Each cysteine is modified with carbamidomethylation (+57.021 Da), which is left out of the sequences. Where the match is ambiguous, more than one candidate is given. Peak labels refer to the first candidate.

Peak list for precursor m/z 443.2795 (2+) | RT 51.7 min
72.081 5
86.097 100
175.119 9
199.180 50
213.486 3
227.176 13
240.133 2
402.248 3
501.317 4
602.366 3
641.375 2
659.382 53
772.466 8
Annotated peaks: y1 +R (175.119), y3 +LN (402.248), y4 +V (501.317), y5 +T (602.366), y6 +G (659.382), y7 +L (772.466), b2 +IL (227.176), y6-H2O (641.375), a2 (199.180), immonium V (72.081), immonium L/I (86.097)
Hits:
1. ILGTVLNR (prob. 99%)
Elemental formula: C39H72N12O11 | Monoisotopic mass: 884.5444 Da | Mass error: +0.1 ppm | Measured neutral mass: 884.544 Da

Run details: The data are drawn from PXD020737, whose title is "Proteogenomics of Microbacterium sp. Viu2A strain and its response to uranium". Species sampled: Microbacterium sp. Proteins separated briefly by SDS-PAGE, excised as polyacrylamide bands, trypsin-digested; peptides analysed by nanoLC-MS/MS on a Q Exactive HF with a 180-min gradient. Enzyme used for proteolysis: trypsin. The mass spectrometer was Q Exactive HF.